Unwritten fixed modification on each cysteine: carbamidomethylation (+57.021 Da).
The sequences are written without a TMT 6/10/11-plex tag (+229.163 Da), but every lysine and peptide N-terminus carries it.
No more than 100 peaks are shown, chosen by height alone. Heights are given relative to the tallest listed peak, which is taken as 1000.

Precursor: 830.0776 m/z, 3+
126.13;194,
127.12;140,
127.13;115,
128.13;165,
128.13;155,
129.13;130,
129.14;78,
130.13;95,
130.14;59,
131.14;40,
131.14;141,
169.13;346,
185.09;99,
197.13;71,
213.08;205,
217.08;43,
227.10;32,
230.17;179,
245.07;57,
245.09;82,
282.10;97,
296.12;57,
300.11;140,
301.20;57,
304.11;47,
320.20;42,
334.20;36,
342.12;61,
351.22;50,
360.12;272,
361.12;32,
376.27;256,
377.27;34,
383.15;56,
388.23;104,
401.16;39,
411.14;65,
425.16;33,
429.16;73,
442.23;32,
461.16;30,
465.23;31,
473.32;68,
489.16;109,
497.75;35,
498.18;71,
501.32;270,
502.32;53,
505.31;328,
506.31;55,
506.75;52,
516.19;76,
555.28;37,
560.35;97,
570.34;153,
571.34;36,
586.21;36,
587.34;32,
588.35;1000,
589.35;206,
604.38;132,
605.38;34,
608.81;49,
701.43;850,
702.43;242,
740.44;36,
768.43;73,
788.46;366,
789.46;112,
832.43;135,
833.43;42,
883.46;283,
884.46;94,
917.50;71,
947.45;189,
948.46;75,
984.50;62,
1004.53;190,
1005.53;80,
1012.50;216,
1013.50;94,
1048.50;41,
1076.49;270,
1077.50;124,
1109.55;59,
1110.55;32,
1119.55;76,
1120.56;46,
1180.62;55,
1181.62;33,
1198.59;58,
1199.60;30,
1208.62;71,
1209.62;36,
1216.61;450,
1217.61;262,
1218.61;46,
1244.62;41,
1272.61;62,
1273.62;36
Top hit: ASLSPM(+15.99)DEPVPDSESPVEK - near certain
Monoisotopic mass: 2487.2456 Da
Cleavages seen: 16 of 18
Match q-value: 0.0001
Observed mass: 2487.211 Da
Fragment matches: reporter 126.13, reporter 127.12, reporter 127.13, reporter 128.13, reporter 128.13, reporter 129.13, reporter 129.14, reporter 130.13, reporter 130.14, reporter 131.14, reporter 131.14, int(PV-CO) 169.13, int(SP) 185.09, int(PV) 197.13, int(PD) 213.08, int(SE) 217.08, int(EP) 227.10, tag ion 230.17, int(DE) 245.07, int(PM(+15.99)) 245.09, int(PDS-H2O) 282.10, int(PDS) 300.11, b1 301.20, int(SES) 304.11, int(DEP) 342.12, y4^2 351.22, int(PM(+15.99)D) 360.12, int(PM(+15.99)D) M+1 361.12, y1 376.27, y1 M+1 377.27, b2 388.23, int(SESP) 401.16, int(PDSE) 429.16, a3 473.32, int(PM(+15.99)DE) 489.16, b3 501.32, b3 M+1 502.32, y2 505.31, y2 M+1 506.31, int(PDSES) 516.19, a4 560.35, b4-H2O 570.34, b4-H2O M+1 571.34, int(PM(+15.99)DEP) 586.21, b4 588.35, b4 M+1 589.35, y3 604.38, y3 M+1 605.38, y9^2 608.81, y4 701.43, y4 M+1 702.43, b6-CH4SO 768.43, y5 788.46, y5 M+1 789.46, b6 832.43, b6 M+1 833.43, b7-CH4SO 883.46, b7-CH4SO M+1 884.46, y6 917.50, b7 947.45, b7 M+1 948.46, y7 1004.53, y7 M+1 1005.53, b8-CH4SO 1012.50, b8-CH4SO M+1 1013.50, a8 1048.50, b8 1076.49, b8 M+1 1077.50, b9-CH4SO 1109.55, b9-CH4SO M+1 1110.55, y8 1119.55, y8 M+1 1120.56, y9-H2O 1198.59, y9-H2O M+1 1199.60, b10-CH4SO 1208.62, b10-CH4SO M+1 1209.62, y9 1216.61, y9 M+1 1217.61, y9 M+2 1218.61, a10 1244.62, b10 1272.61, b10 M+1 1273.62

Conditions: Organism of origin: Mus musculus. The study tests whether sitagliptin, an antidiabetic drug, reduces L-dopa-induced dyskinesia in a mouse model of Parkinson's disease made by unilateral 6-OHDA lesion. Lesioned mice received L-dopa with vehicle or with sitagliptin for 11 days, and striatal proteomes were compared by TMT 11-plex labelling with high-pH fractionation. Sample details: run type: fraction series; material: striatum; mixed conditions: vehicle + L-dopa and sitagliptin + L-dopa; fraction: fraction 01. Protein digestion was performed with trypsin. Recorded with HCD fragmentation (instrument: Orbitrap Exploris 240).